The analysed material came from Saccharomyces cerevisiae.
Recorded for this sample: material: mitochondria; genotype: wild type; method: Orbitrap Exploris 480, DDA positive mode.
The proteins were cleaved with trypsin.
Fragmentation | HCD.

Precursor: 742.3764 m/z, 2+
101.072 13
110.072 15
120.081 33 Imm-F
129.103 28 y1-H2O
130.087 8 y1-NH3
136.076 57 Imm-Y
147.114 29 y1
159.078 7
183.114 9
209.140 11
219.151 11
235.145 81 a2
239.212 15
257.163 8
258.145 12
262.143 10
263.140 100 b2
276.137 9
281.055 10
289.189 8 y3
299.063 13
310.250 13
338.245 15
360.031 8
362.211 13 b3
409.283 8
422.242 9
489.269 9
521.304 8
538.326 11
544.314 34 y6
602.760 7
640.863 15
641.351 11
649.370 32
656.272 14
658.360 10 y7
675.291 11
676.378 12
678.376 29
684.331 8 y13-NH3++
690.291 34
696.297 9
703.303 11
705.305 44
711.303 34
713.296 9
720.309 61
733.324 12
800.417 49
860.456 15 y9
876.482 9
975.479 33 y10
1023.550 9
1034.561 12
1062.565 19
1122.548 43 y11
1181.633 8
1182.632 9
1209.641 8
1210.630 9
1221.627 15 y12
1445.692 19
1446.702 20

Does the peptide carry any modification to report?
No modifications to list.

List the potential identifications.
VYVFDTTNPSAAAK 99%

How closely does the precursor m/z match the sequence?
The expected m/z is 742.3750, making the error +1.9 ppm.

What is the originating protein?
Magnesium transporter MRS2, mitochondrial (MRS2, Q01926), residues 135 to 148.

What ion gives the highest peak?
What appears at m/z 263.140 is b2, namely the first 2 residues (VY), charge 1+.

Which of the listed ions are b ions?
b2 and b3.